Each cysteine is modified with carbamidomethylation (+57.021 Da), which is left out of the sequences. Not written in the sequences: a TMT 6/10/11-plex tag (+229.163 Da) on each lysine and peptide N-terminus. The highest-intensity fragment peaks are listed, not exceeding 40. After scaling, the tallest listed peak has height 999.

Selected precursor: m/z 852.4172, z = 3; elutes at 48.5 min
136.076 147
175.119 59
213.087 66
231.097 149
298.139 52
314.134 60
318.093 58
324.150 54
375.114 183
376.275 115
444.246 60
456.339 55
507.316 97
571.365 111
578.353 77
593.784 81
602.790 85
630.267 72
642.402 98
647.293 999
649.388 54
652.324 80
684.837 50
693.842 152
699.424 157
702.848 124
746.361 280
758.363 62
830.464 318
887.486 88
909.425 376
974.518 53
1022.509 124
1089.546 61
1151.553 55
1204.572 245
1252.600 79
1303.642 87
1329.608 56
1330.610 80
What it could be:
#1 LLDAGMGSDDVTELYVPSCQR - almost certain
Mods: only the fixed ones | Elemental formula: C105[13C]4H176N27[15N]O38S2 | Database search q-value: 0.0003 | Neutral mass: 2554.230 Da
Ions assigned: {"Imm-Y": 136.076, "y1": 175.119, "int TE-H2O": 213.087, "int TE": 231.097, "int SDD": 318.093, "y5^2": 324.150, "int GSDD": 375.114, "b2": 456.339, "b3": 571.365, "y5-NH3": 630.267, "b4": 642.402, "y5": 647.293, "b5": 699.424, "y6": 746.361, "b6": 830.464, "b7": 887.486, "y7": 909.425, "b8": 974.518, "y8": 1022.509, "b9": 1089.546, "y9": 1151.553, "b10": 1204.572, "y10": 1252.600, "b11": 1303.642}

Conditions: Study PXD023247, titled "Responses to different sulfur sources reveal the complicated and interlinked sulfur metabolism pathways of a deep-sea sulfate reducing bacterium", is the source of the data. Biological source: Oceanidesulfovibrio marinus. Sample details: run type: fraction series; strain: CS1; material: cells. Proteins were cut into peptides with trypsin. Instrument used: Q Exactive Plus. Fragmentation used: HCD.